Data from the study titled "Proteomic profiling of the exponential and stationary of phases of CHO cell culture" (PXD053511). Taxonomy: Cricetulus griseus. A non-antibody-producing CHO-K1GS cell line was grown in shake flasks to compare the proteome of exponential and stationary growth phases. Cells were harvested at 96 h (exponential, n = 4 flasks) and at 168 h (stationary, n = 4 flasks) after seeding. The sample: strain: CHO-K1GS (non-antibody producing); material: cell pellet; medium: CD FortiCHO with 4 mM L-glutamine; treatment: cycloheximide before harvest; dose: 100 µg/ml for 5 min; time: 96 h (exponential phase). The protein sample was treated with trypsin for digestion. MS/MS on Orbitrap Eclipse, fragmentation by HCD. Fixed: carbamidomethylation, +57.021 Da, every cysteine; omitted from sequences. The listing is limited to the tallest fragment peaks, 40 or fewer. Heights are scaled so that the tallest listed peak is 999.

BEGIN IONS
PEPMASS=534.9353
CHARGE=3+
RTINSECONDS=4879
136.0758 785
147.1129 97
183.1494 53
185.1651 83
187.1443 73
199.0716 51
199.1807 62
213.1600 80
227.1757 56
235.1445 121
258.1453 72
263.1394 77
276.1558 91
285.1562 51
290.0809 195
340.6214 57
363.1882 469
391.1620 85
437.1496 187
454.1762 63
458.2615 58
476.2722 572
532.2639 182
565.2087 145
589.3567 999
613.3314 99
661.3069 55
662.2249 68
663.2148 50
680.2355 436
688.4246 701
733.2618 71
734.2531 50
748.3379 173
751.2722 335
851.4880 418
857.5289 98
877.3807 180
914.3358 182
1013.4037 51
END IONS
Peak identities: {"y4": 532.2639, "y5": 661.3069, "y6": 748.3379, "y7": 877.3807, "b3": 285.1562, "b6": 613.3314}
Sequences that fit:
  NAVSQLLESEGWNR (0.90)
Modifications: none | Chemical formula: C68H107N21O24 | Theoretical neutral mass: 1601.7798 Da | Precursor mass error: +2.7 ppm | Matched intensity: 10% | Backbone bonds with an ion: 6 of 13 | Neutral mass: 1601.784 Da | Order not shown by the fragments: N1-V3, S4-L6, G11-R14
Likely interfering peptide: CEFQDAYVLLSEK (3+, m/z 534.59): y1 147.1129, y2 276.1558, b2 290.0809, y3 363.1882, b3 437.1496, y4 476.2722, b4 565.2087, y5 589.3567, b5 680.2355, y6 688.4246, b6 751.2722, y7 851.4880, b7 914.3358, b8 1013.4037